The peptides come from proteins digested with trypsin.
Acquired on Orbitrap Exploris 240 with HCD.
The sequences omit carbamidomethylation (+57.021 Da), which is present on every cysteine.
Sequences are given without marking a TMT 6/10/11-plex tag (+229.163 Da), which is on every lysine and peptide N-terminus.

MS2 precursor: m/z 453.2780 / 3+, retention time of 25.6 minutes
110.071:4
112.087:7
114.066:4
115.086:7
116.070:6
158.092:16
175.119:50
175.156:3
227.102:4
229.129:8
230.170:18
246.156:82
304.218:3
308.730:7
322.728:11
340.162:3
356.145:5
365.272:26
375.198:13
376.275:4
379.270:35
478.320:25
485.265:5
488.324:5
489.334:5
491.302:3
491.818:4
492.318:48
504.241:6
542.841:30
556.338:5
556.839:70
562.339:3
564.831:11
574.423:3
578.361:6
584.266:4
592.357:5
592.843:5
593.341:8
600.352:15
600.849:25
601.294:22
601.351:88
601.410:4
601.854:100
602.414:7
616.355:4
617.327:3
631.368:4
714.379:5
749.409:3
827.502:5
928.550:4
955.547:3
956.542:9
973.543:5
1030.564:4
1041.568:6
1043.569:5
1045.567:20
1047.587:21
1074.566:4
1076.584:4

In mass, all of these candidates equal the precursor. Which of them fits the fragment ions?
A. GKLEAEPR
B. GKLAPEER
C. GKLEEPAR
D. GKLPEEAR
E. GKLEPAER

(D)
Looking at matched b and y ions, we get 6 for A, 6 for B, 8 for C, 11 for D and 8 for E.

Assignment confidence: 99%
Ion assignments: imm. R-NH3 = 112.087, y1-NH3 = 158.092, y1 = 175.119, internal-PE = 227.102, y2-NH3 = 229.129, cleaved tag = 230.170, y2 = 246.156, b2^2+ = 322.728, internal-PEE = 356.145, y3 = 375.198, b3^2+ = 379.270, b5^2+ = 492.318, y4 = 504.241, b6^2+ = 556.839, y5-NH3 = 584.266, b7^2+ = 592.357, y5 = 601.294, y6 = 714.379